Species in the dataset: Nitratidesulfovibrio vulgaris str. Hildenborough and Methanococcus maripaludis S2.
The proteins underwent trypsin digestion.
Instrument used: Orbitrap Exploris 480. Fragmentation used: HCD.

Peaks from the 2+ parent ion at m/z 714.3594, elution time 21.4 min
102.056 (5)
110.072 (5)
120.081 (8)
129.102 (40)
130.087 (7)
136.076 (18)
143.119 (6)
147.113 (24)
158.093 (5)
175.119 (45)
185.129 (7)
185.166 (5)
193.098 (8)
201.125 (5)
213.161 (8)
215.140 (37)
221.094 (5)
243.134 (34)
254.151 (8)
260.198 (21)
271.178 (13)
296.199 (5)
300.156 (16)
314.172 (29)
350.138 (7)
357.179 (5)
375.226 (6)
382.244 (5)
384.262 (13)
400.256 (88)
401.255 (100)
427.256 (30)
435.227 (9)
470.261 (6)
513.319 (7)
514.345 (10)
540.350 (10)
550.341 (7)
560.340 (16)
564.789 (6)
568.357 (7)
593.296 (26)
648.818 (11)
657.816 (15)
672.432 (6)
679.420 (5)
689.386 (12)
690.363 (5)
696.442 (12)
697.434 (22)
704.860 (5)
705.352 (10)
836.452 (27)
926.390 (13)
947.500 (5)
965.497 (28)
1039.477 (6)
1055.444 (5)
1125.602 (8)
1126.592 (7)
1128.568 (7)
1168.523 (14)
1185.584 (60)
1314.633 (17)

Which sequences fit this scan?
{"IEGYEFEGKDLK": "confident"}

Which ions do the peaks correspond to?
102.056 = Imm-E, 120.081 = Imm-F, 129.102 = y1-H2O, 130.087 = y1-NH3, 136.076 = Imm-Y, 147.113 = y1, 193.098 = internal GY-CO, 215.140 = a2, 221.094 = internal GY, 243.134 = b2, 260.198 = y2, 300.156 = b3, 350.138 = internal EGY, 375.226 = y3, 560.340 = y5, 564.789 = y9++, 593.296 = y10++, 648.818 = y11-H2O++, 657.816 = y11++, 689.386 = y6, 705.352 = p-H2O++, 836.452 = y7, 947.500 = y8-H2O, 965.497 = y8, 1128.568 = y9, 1168.523 = b10, 1185.584 = y10, 1314.633 = y11

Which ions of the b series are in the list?
b2, b3 and b10.

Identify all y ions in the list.
y1, y2, y3, y5, y6, y7, y8, y9, y10 and y11.

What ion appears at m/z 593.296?
Peak m/z 593.296 -> y10++: the last 10 residues (GYEFEGKDLK), charge 2+.